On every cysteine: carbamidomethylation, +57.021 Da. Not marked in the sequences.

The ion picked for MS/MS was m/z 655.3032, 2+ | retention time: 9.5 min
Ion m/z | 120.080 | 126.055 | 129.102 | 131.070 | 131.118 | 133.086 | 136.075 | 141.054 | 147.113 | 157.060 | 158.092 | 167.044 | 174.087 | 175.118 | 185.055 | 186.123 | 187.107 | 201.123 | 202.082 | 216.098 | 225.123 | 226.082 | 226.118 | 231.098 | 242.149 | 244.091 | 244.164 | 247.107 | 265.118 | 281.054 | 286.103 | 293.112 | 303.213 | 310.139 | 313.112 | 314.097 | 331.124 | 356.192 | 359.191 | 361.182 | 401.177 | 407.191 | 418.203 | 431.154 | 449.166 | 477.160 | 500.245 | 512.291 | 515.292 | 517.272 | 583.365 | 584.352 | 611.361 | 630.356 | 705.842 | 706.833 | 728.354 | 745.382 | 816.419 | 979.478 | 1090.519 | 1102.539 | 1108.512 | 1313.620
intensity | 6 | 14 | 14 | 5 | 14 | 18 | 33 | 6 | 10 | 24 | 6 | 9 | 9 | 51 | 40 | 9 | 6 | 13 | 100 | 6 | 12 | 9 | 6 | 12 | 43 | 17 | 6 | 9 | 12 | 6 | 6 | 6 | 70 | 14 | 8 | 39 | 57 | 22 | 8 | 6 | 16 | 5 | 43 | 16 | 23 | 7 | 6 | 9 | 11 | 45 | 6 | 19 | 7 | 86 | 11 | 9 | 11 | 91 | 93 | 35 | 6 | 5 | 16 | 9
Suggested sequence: SNEYAN[Deamidated]LVGGER
Match confidence: confident, 99%
Mods: deamidation on N6
Monoisotopic mass: 1308.5946 Da
Share of listed intensity explained: 62%
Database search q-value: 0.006
Observed mass: 1308.592 Da
Order not shown by the fragments: S1-N2, G10-E11
Matched peaks: 136.075 (imm(Y)), 158.092 (y1-NH3), 174.087 (a2), 175.118 (y1), 185.055 (b2-NH3), 202.082 (b2), 216.098 (internal NE-CO), 226.082 (internal NE-H2O), 244.091 (internal NE), 265.118 (internal EY-CO), 293.112 (internal EY), 313.112 (b3-H2O), 314.097 (b3-NH3), 331.124 (b3), 361.182 (y3), 401.177 (y4-NH3), 418.203 (y4), 477.160 (b4-NH3), 500.245 (y5-NH3), 517.272 (y5), 630.356 (y6), 728.354 (y7-NH3), 745.382 (y7), 816.419 (y8), 979.478 (y9), 1090.519 (y10-H2O)

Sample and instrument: Digestion was done with trypsin. Acquisition details: instrument Q Exactive HF, fragmentation HCD.